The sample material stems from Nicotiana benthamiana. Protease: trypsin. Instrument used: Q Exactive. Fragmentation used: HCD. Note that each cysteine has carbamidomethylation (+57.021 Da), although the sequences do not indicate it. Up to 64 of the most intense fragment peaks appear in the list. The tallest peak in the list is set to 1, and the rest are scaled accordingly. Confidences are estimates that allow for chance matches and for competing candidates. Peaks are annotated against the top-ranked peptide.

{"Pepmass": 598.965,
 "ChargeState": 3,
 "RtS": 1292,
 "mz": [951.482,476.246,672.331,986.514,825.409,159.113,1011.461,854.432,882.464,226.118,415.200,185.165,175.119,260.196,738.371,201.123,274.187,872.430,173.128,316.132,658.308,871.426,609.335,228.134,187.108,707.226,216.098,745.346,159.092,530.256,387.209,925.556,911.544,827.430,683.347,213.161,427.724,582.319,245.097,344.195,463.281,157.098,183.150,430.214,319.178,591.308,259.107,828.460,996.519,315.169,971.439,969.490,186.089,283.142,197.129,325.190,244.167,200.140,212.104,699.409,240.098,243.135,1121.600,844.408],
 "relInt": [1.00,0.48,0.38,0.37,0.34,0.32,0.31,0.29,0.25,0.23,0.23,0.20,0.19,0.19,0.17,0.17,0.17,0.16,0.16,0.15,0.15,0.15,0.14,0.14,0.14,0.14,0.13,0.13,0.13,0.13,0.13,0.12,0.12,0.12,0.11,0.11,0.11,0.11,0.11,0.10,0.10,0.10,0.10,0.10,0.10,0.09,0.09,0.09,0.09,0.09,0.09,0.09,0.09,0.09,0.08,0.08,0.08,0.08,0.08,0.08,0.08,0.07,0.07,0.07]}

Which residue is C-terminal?
Arginine, written R.

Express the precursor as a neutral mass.
Result 1793.873 Da; calc: (m/z − 1.00728) × 3.

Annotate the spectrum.
175.119 y1+ +R, 530.256 y4+ +HMS, 658.308 y5+ +Q, 854.432 y7+ +PV, 427.724 y7++, 951.482 y8+ +P, 476.246 y8++, 1121.600 y10+ +AV, 683.347 y12++ +PM[Oxidation], 430.214 b4+, 745.346 b7+ +PM[Oxidation]A, 844.408 b8+ +V, 738.371 y13-H2O++, 283.142 int(GPQ), 325.190 int(PVQ), 415.200 int(PM[Oxidation]AV)

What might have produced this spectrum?
FGPQPM[Oxidation]AVPPVQHMSR
Confidence in the match: 99%

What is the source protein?
Uncharacterized protein LOC104244885 (LOC104244885, A0A1U7YIQ8, Nicotiana sylvestris), residues 181 to 196 (other genes whose proteins hold it: 2).

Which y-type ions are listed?
y1, y4, y5, y7, y8, y10 and y12.

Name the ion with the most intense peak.
m/z 951.482 corresponds to y8+, i.e. the last 8 residues (PPVQHMSR), charge 1+.